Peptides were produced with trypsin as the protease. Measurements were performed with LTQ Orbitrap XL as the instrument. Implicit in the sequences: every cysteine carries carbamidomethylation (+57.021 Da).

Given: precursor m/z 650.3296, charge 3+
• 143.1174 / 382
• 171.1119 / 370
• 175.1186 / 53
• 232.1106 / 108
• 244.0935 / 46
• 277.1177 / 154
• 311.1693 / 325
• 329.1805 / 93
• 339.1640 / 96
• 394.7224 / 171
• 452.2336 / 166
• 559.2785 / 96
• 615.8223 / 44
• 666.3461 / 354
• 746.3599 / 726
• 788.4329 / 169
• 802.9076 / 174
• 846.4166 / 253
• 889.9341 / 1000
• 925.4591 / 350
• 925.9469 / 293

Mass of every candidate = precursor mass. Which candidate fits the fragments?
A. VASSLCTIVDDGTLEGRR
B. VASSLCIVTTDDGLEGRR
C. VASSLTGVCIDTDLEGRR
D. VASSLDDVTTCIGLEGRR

A
Matched ions (b and y): 13 for A, 8 for B, 7 for C and 7 for D.

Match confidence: confident, 99%
Ions assigned: {"a2": 143.1174, "b2": 171.1119, "y1": 175.1186, "y7++": 394.7224, "y8++": 452.2336, "y10++": 559.2785, "y11++": 615.8223, "y12++": 666.3461, "y13++": 746.3599, "y7": 788.4329, "y14++": 802.9076, "y15++": 846.4166, "y16++": 889.9341, "y17++": 925.4591}